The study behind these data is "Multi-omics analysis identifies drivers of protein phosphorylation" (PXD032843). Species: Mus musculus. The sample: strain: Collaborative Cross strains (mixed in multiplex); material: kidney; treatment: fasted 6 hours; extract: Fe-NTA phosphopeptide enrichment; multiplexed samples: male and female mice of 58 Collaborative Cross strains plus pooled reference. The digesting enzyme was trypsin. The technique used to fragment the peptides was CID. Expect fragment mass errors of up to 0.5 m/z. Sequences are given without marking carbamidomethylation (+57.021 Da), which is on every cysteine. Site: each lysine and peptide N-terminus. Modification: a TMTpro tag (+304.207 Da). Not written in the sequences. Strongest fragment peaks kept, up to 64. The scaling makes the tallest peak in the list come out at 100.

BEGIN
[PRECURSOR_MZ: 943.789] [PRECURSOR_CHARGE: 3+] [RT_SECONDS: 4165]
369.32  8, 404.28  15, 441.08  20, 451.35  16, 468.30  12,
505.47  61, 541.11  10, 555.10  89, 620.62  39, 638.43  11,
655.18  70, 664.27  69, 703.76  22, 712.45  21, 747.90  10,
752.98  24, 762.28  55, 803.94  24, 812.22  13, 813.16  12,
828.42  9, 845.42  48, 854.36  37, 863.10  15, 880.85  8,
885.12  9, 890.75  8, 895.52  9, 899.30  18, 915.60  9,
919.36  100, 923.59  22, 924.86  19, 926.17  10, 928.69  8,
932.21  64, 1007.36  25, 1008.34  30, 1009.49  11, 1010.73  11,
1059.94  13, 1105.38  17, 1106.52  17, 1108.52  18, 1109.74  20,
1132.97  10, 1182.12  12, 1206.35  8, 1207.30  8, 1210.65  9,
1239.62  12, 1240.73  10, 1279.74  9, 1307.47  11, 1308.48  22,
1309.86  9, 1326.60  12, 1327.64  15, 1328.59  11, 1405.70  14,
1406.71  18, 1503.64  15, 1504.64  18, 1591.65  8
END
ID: VPHLEEVMSPVTTPT[+79.9663]DEDVGHR
Probability correct: 80%
Close rivals: VPHLEEVMSPVTT[+79.9663]PTDEDVGHR 15%
Too few site-determining ions to place the modification firmly.
Precursor neutral mass: 2828.345 Da
Assigned peaks, assuming the first:
* 369.32 = y3
* 468.30 = y4
* 712.45 = y6
* 1008.34 = y8
* 1105.38 = y9
* 1206.35 = y10
* 1307.47 = y11
* 1406.71 = y12
* 1503.64 = y13
* 404.28 = b1
* 638.43 = b3
* 441.08 = b5 2+
* 505.47 = b6 2+
* 1239.62 = b8
* 620.62 = b8 2+
* 1326.60 = b9
* 664.27 = b9 2+
* 762.28 = b11 2+
* 863.10 = b13 2+
* 1059.94 = b16 2+
* 451.35 = y4-NH3
* 1007.36 = y9-H3PO4
* 1010.73 = b16-H3PO4 2+
* 1210.65 = b20-H3PO4 2+
* 555.10 = b7 2+ or y10-H3PO4 2+
* 703.76 = y12 2+ or y13-H3PO4 2+
* 1108.52 = y10-H3PO4 or b7
* 1405.70 = b10-H2O or y13-H3PO4
* 1240.73 = b8 isotope